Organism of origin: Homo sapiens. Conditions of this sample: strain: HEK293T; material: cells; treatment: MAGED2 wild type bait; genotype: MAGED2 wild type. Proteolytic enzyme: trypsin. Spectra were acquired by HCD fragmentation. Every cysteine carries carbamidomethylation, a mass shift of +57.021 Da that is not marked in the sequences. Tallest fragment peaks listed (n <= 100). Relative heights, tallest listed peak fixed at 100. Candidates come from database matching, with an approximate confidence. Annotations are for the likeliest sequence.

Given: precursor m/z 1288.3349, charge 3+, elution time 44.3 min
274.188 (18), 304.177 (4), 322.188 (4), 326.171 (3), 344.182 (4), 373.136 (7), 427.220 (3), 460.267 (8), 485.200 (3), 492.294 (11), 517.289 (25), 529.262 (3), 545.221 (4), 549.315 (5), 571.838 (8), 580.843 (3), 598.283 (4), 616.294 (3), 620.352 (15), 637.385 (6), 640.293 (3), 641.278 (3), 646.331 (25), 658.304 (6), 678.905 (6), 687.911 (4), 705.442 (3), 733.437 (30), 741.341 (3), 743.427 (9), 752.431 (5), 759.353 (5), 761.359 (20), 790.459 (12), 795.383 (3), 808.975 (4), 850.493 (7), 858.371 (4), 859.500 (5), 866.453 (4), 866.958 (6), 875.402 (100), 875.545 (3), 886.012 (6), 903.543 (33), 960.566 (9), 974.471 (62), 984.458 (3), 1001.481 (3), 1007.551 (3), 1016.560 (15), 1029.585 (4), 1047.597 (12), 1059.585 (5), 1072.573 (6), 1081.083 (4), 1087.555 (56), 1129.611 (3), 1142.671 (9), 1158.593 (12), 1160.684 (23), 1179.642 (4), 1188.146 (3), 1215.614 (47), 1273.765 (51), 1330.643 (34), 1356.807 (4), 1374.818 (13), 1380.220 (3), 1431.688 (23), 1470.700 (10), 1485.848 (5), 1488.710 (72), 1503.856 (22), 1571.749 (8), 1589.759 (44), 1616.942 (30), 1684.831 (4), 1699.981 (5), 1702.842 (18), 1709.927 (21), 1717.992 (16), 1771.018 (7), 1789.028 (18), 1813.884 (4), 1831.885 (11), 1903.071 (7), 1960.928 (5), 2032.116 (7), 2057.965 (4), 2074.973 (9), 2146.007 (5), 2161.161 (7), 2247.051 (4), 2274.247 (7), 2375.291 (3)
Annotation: 875.402 (y7), 1488.710 (y14), 974.471 (y8), 1087.555 (y9), 1273.765 (b14), 1215.614 (y11), 1589.759 (y15), 1330.643 (y12), 903.543 (b10), 1616.942 (b17), 733.437 (b8), 517.289 (y4), 646.331 (y5), 1431.688 (y13), 1160.684 (b13), 1503.856 (b16), 761.359 (y6), 274.188 (y2), 1789.028 (b19), 1702.842 (y16), 1717.992 (b18), 1016.560 (b21++), 620.352 (b7), 1374.818 (b15), 1158.593 (y10), 790.459 (b9), 1047.597 (b12), 1831.885 (y17), 492.294 (b5), 1470.700 (y14-H2O), 743.427 (b16-H2O++), 2074.973 (y19), 960.566 (b11), 1142.671 (b13-H2O), 1571.749 (y15-H2O), 571.838 (b13-H2O++), 460.267 (y3), 1903.071 (b20), 2161.161 (b22), 2274.247 (b23), 373.136 (int(NEE)), 850.493 (b18-H2O++), 1771.018 (b19-H2O), 2032.116 (b21), 1072.573 (b22-NH3++), 886.012 (b19-H2O++), 678.905 (b15-H2O++), 637.385 (b14++), 1699.981 (b18-H2O), 859.500 (b18++), 2146.007 (y20), 549.315 (b6), 752.431 (b16++), 1960.928 (y18), 1485.848 (b16-H2O), 2247.051 (y21), 1029.585 (b12-H2O), 322.188 (b3), 1684.831 (y16-H2O), 1081.083 (b22++), 1356.807 (b15-H2O), 808.975 (b17++), 304.177 (b3-H2O), 858.371 (y7-NH3), 687.911 (b15++), 344.182 (int(ITE)), 1813.884 (y17-H2O), 1179.642 (b24-NH3++), 1380.220 (b29-NH3++), 875.545 (a10), 705.442 (a8), 1188.146 (b24++), 580.843 (b13++), 795.383 (y15++), 2375.291 (b24), 1007.551 (b21-H2O++), 326.171 (int(ITE-H2O))
Suggested sequence: HLAGLGALGLGSLITELTANEELTGTDGALVNDEGWVR
Reliability: 99%
PTMs: none; Theoretical neutral mass: 3861.9749 Da; Share of listed intensity explained: 93%; Protein: Transcription initiation factor TFIID subunit 1 (TAF1, P21675); Position in protein: 65-102; Protein's organism: Homo sapiens; Measured neutral mass: 3861.983 Da